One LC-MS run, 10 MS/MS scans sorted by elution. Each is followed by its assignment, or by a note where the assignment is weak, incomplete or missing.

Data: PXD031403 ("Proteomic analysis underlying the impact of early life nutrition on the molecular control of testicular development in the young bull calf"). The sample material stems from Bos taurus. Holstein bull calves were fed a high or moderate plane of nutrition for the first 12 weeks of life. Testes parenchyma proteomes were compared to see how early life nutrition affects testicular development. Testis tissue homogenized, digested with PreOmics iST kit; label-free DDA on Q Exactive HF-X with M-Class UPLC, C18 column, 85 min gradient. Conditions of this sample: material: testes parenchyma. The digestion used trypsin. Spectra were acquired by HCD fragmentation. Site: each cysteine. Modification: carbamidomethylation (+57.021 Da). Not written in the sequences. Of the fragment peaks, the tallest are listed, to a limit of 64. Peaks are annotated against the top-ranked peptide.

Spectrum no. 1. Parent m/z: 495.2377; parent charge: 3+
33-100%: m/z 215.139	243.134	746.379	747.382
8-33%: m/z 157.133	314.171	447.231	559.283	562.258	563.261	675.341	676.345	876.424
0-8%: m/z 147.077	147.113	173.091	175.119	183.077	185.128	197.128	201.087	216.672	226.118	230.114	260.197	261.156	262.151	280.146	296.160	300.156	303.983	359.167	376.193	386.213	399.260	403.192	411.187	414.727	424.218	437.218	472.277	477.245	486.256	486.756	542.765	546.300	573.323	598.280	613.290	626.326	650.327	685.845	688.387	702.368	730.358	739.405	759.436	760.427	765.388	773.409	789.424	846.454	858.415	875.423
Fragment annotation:
175.119 y1
559.283 y5
280.146 y5^2+
477.245 y9^2+
542.765 y10^2+
437.218 y12^3+
598.280 y11-NH3^2+
147.077 a2
Match: SSPQMGSLHPESAR, 90%
Theoretical neutral mass: 1482.6885 Da
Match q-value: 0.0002
Residues whose order the peaks leave open: P3-Q4, G6-H9, P10-A13

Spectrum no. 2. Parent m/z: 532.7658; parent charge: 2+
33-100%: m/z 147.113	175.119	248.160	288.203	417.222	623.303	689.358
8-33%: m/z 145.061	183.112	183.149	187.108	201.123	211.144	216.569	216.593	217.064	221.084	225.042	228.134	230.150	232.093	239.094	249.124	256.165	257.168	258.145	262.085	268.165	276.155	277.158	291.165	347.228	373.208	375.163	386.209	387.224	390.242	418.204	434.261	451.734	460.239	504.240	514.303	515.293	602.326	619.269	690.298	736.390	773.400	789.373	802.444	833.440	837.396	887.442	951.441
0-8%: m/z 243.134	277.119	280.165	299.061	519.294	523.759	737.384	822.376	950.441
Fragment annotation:
147.113 y1
519.294 y5
837.396 y8
951.441 y9
228.134 b2
773.400 y8-CH4SO
887.442 y9-CH4SO
523.759 precursor-H2O^2+
Match: INGNM[Oxidation]GLAMK, 75%; another sequence or form, 25%
Apparently also in the isolation window: M[Oxidation]NLSAIQDR, charge 2, m/z 532.26; its peaks: y1 175.119, b2 262.085, y3 418.204, y5 602.326, y6 689.358, y7 802.444

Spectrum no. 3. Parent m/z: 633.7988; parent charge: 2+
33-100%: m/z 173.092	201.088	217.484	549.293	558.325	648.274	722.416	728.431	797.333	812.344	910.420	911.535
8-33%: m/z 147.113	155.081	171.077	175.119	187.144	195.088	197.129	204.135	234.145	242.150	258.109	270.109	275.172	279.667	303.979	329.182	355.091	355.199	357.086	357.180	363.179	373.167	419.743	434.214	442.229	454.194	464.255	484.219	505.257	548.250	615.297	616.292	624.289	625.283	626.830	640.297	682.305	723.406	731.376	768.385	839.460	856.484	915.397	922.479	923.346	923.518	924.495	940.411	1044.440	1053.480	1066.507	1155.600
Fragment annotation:
147.113 y1
625.283 y5
682.305 y6
797.333 y7
910.420 y8
1066.507 y10
201.088 b2
258.109 b3
357.180 b4
173.092 a2
329.182 a4
Match: AEGVIDGYADEK, 99%
Theoretical neutral mass: 1265.5776 Da
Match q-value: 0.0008
Protein match: A-kinase anchoring protein 9 (AKAP9, A0A3Q1MK49)
Residues whose order the peaks leave open: A1-E2, Y8-E11

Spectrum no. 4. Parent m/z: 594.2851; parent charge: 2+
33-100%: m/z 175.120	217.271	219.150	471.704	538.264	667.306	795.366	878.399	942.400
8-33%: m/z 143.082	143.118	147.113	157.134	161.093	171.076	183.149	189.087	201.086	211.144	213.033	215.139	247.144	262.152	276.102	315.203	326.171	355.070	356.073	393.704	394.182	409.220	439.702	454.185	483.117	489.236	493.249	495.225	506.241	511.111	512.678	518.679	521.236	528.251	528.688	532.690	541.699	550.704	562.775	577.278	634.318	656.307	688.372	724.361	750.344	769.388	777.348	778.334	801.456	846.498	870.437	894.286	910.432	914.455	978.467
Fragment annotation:
147.113 y1
528.251 y4
656.307 y5
769.388 y6
870.437 y7
189.087 b2
171.076 b2-H2O
161.093 a2
Match: STETLQSFM[Oxidation]K, 90%
Theoretical neutral mass: 1186.5540 Da
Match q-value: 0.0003
Protein match: Pitrilysin metalloproteinase 1 (PITRM1, F1MFA3)
Residues whose order the peaks leave open: S1-T2, S7-M9
Apparently also in the isolation window: FVM[Oxidation]QEEFSR, charge 2, m/z 594.77; its peaks: y1 175.120, b2 247.144, y2 262.152, b3 394.182, y3 409.220, y4 538.264, y5 667.306, y6 795.366, y7 942.400

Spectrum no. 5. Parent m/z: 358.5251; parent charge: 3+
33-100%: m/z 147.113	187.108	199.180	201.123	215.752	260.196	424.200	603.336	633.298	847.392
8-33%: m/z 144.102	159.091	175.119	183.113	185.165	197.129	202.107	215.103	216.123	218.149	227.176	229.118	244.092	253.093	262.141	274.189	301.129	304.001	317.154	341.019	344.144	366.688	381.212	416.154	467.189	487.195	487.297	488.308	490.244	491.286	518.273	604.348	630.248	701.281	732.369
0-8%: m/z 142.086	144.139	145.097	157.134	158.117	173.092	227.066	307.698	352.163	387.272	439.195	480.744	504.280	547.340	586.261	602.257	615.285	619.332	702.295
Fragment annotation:
147.113 y1
218.149 y2
381.212 y3
518.273 y4
633.298 y5
317.154 y5^2+
732.369 y6
366.688 y6^2+
847.392 y7
424.200 y7^2+
480.744 y8^2+
227.176 b2
201.123 y2-NH3
615.285 y5-H2O
199.180 a2
352.163 internal VDH
416.154 internal DHY
467.189 internal DVDH
487.195 internal DHYA
Match: LIDVDHYAK, 99%
Theoretical neutral mass: 1072.5553 Da
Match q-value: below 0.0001
Protein match: Spectrin alpha chain, non-erythrocytic 1 (SPTAN1, A0A3Q1N827)
Residues whose order the peaks leave open: none

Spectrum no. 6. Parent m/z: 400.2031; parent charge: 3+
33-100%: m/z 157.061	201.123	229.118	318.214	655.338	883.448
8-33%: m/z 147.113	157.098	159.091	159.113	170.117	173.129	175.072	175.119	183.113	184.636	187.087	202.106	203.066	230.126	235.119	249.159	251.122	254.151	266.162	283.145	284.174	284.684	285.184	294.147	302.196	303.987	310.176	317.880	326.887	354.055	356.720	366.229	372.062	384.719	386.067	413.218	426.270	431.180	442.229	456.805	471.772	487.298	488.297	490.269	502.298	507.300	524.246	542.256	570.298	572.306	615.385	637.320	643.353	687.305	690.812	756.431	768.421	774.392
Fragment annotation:
147.113 y1
284.174 y2
413.218 y3
542.256 y4
655.338 y5
768.421 y6
384.719 y6^2+
883.448 y7
442.229 y7^2+
203.066 b2
431.180 b4
266.162 y2-H2O
524.246 y4-H2O
637.320 y5-H2O
175.072 a2
Match: SDIDLLEEHK, 99%
Theoretical neutral mass: 1197.5877 Da
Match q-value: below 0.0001
Protein match: Disheveled-associated activator of morphogenesis 1 (DAAM1, A0A3Q1MPI7)
Residues whose order the peaks leave open: S1-D2

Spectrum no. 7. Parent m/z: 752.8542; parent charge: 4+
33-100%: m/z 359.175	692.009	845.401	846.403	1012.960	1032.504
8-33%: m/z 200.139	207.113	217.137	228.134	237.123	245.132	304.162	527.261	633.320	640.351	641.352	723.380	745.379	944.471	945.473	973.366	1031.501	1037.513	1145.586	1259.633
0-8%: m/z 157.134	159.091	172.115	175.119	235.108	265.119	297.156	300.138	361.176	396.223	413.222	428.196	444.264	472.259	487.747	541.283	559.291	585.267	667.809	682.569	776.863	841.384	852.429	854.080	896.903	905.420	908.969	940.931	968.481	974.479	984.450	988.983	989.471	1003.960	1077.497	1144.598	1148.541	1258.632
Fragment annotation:
974.479 y8
487.747 y8^2+
265.119 b2
300.138 y5-H2O^2+
237.123 a2
Match: TYQGPQSLEEVCVYHSGVPIFHEGM[Oxidation]K, 60%; another sequence or form, 40%
Apparently also in the isolation window: MINLSVPDTIDER, charge 2, m/z 751.88; its peaks: y1 175.119, b2 245.132, y2 304.162, b3 359.175, b4 472.259, b5 559.291, y5 633.320, y7 845.401, y8 944.471, y9 1031.501, y11 1258.632

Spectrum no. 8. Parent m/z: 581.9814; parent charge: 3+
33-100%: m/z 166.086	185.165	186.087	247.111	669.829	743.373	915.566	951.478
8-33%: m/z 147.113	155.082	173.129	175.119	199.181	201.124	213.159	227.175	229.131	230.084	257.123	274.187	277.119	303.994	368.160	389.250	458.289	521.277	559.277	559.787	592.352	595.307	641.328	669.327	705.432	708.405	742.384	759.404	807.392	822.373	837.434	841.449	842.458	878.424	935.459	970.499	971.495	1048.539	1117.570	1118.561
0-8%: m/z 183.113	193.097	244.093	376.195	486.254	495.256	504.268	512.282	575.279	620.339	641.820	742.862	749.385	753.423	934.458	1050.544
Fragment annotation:
147.113 y1
521.277 y4
620.339 y5
749.385 y6
878.424 y7
1048.539 y9
512.282 b5
753.423 b8
495.256 b5-NH3
Match: LAVNNIAGIEEVNM[Oxidation]IK, 90%
Theoretical neutral mass: 1742.9237 Da
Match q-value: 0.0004
Protein match: Transcription factor BTF3 homolog 4 (BTF3L4, Q2KIY7)
Residues whose order the peaks leave open: L1-N5, I6-A7, N13-I15

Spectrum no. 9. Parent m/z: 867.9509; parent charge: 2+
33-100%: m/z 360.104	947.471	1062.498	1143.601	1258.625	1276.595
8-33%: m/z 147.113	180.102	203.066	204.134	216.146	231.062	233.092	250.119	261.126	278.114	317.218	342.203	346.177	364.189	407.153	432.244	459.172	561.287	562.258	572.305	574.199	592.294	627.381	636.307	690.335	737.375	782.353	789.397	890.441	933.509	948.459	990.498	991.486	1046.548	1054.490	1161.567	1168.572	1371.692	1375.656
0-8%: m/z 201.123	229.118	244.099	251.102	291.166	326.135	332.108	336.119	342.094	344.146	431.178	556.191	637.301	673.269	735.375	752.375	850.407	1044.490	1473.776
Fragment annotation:
627.381 y5
1046.548 y10
1143.601 y11
572.305 y11^2+
1258.625 y12
1371.692 y13
251.102 b2
364.189 b3
592.294 b5
233.092 b2-H2O
346.177 b3-H2O
342.203 internal LID
Match: YSLIDPSSSSAPELLR, 90%
Theoretical neutral mass: 1733.8836 Da
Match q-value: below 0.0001
Protein match: CAP-Gly domain containing linker protein 2 (CLIP2, A0AAA9RZZ2)
Residues whose order the peaks leave open: Y1-S2, S7-A11, P12-R16

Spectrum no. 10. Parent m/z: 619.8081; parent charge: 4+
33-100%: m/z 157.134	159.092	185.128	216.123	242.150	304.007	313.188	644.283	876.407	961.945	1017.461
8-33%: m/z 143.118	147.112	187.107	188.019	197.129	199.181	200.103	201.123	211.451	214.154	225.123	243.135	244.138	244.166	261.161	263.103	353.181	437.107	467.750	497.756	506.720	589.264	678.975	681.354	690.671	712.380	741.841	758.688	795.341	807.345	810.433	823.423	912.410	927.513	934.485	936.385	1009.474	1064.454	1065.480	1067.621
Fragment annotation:
147.112 y1
644.283 y5
807.345 y6
936.385 y7
1064.454 y8
912.410 y14^2+
961.945 y15^2+
185.128 b2
313.188 b3
1017.461 y16-NH3^2+
157.134 a2
Match: LAQLQVAYHQLFQEYDNHMK, 90%
Theoretical neutral mass: 2475.2005 Da
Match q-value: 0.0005
Protein match: NF-kappa-B essential modulator (IKBKG, Q95KU9)
Residues whose order the peaks leave open: L1-A2, L4-Q5, A7-F12, D16-M19